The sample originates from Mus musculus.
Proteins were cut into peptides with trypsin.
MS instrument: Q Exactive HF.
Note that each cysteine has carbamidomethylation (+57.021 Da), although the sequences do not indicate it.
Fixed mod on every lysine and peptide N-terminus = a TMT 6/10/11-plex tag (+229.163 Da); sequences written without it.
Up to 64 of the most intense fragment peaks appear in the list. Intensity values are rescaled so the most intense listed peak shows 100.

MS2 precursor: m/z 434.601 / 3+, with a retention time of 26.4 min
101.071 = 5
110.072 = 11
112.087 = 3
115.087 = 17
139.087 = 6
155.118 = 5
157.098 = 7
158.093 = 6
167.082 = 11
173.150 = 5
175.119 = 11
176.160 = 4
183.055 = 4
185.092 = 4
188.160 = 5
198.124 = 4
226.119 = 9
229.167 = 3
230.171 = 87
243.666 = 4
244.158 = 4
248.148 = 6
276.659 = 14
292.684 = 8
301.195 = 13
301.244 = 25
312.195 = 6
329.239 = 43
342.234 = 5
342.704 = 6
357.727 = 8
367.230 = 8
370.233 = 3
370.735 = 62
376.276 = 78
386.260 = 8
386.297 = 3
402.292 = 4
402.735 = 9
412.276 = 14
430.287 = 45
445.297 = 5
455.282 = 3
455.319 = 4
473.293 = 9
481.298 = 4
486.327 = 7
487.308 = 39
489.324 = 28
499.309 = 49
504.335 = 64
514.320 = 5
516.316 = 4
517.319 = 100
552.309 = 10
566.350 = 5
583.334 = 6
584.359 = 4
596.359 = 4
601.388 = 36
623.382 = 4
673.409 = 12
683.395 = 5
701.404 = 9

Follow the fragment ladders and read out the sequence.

A precursor at m/z 434.601 with charge 3+ means a neutral mass of 1300.781 Da.

The y series is read from the C-terminus and starts from water plus a proton (19.018):
y1 376.276: +357.258 = K(+229.16)
y2 504.335: +128.059 = Q
y3 601.388: +97.053 = P
What is left from the last y ion to MH+: 700.40 = a gap, not read here

Take a proton (1.007) as the start and read the b series from the N-terminus:
b1 329.239: +328.232 = V with the terminal +229.16
b2 430.287: +101.048 = T
b3 517.319: +87.032 = S
b5 701.404: +184.085 = maybe P + S; order not shown
Going from the last b ion to the whole peptide (MH+ minus water): 582.37 = a gap, not read here

From these steps alone: VTS(184.085 Da)PQK.

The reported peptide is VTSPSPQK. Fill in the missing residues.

PS accounts for the 184.085 gap (calc. 184.085).
Whole peptide: calculated 1300.776 Da, measured 1300.781.

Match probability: 99%
Labelled peaks: 101.071: immonium Q | 157.098: internal-SP-CO | 167.082: internal-SP-H2O | 185.092: internal-SP | 198.124: internal-PQ-CO | 226.119: internal-PQ | 230.171: intact tag | 244.158: y2-NH3++ | 292.684: y3-NH3++ | 301.195: y3++ | 301.244: a1 | 329.239: b1 | 376.276: y1 | 402.292: a2 | 412.276: b2-H2O | 430.287: b2 | 486.327: y2-H2O | 487.308: y2-NH3 | 489.324: a3 | 499.309: b3-H2O | 504.335: y2 | 517.319: b3 | 584.359: y3-NH3 | 596.359: b4-H2O | 601.388: y3 | 673.409: a5 | 683.395: b5-H2O | 701.404: b5